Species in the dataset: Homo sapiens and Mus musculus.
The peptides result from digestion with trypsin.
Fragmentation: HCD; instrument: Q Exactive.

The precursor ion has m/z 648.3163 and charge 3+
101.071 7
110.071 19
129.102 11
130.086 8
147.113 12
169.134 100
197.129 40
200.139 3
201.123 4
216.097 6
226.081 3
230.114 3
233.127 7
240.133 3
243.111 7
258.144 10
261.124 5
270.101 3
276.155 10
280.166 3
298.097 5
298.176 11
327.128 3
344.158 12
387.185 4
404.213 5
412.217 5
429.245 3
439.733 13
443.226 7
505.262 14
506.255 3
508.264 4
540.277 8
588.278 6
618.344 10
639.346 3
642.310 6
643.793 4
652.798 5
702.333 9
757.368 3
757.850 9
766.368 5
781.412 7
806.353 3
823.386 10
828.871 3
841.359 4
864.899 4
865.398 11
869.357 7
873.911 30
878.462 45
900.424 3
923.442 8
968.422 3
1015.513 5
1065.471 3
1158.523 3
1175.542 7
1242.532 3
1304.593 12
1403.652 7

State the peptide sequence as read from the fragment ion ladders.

Precursor (3+) at m/z 648.3163: neutral mass 1941.927 Da.

y ladder from the C-terminus, baseline water + proton = 19.018:
y1 147.113: +128.095 = K
y2 276.155: +129.042 = E
y3 404.213: +128.058 = Q
y4 505.262: +101.049 = T
y5 618.344: +113.082 = L/I
y6 781.412: +163.068 = Y
y7 878.462: +97.050 = P
y8 1015.513: +137.051 = H
y9 1175.542: +160.029 = C(+57.02)
y10 1304.593: +129.051 = E
y11 1403.652: +99.059 = V
Difference between MH+ and the last y ion: 539.28 = a gap that this step does not resolve

From the N-terminus, the b series, with one proton (1.007) as its origin:
b2 197.129: +196.122 = possibly P + V (order not shown)
b3 298.176: +101.047 = T
b4 412.217: +114.041 = N
b5 540.277: +128.060 = Q
b6 639.346: +99.069 = V
b(n) 1065.471: +426.125 = a gap that this step does not resolve

Putting the steps together: [196.122]TNQVEC[+57.0215]HPYLTQEK. This is not a full sequence. Leu and Ile weigh the same, so both are written L.

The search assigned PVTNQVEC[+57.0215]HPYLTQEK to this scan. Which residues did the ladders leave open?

Gap 196.122 -> PV (196.121)
Its calculated mass is 1941.925 Da, and the precursor gives 1941.927.

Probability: 0.99
Fragment ions:
* 147.11 = y1
* 276.16 = y2
* 404.21 = y3
* 505.26 = y4
* 618.34 = y5
* 781.41 = y6
* 878.46 = y7
* 439.73 = y7(2+)
* 1015.51 = y8
* 508.26 = y8(2+)
* 1175.54 = y9
* 588.28 = y9(2+)
* 1304.59 = y10
* 652.80 = y10(2+)
* 1403.65 = y11
* 702.33 = y11(2+)
* 766.37 = y12(2+)
* 823.39 = y13(2+)
* 873.91 = y14(2+)
* 923.44 = y15(2+)
* 197.13 = b2
* 298.18 = b3
* 412.22 = b4
* 540.28 = b5
* 639.35 = b6
* 1065.47 = b9
* 129.10 = y1-H2O
* 130.09 = y1-NH3
* 258.14 = y2-H2O
* 387.19 = y3-NH3
* 1158.52 = y9-NH3
* 643.79 = y10-H2O(2+)
* 757.85 = y12-NH3(2+)
* 864.90 = y14-H2O(2+)
* 865.40 = y14-NH3(2+)
* 280.17 = b3-H2O
* 169.13 = a2
* 642.31 = prec-H2O(3+)
* 201.12 = int VT
* 216.10 = int TN
* 230.11 = int TQ
* 233.13 = int PY-CO
* 243.11 = int NQ
* 261.12 = int PY
* 270.10 = int C[+57.0215]H-CO
* 298.10 = int C[+57.0215]H
* 344.16 = int TNQ
* 443.23 = int VTNQ
* 101.07 = immonium Q
* 110.07 = immonium H